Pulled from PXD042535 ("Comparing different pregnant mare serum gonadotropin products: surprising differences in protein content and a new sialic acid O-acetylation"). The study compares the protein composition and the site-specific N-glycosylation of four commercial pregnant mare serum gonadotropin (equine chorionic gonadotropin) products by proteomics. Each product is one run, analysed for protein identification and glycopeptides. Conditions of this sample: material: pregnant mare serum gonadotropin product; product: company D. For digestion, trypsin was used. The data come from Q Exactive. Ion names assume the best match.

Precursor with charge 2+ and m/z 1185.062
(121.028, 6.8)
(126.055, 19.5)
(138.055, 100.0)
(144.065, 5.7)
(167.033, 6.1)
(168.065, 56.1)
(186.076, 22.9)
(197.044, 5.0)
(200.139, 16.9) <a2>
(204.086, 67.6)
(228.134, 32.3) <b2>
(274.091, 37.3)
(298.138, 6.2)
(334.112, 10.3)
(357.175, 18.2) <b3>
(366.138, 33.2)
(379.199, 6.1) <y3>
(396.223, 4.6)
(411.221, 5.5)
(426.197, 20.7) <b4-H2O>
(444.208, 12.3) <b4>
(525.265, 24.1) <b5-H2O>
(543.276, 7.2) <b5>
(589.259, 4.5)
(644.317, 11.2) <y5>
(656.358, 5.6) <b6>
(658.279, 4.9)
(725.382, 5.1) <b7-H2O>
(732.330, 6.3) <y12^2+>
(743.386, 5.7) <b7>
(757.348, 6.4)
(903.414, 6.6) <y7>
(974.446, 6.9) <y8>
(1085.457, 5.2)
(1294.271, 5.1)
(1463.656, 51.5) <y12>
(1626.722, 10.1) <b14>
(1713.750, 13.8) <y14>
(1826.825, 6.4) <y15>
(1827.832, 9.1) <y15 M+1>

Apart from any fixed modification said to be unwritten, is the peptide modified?
Yes, as follows: carbamidomethylation on C14.

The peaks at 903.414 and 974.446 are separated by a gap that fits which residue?
Between the peaks lies a gap of 71.032, matching alanine (A), for which the residue mass is 71.037.

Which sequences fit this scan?
#1 NLESVLSYPMNFAC[Carbamidomethyl]VHQTMK (very high)

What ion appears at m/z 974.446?
The annotation at m/z 974.446 is y8, which stands for the last 8 residues (ACVHQTMK), charge 1+.

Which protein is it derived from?
Serpin family G member 1 (SERPING1, F7CZW9), residues 260 to 279.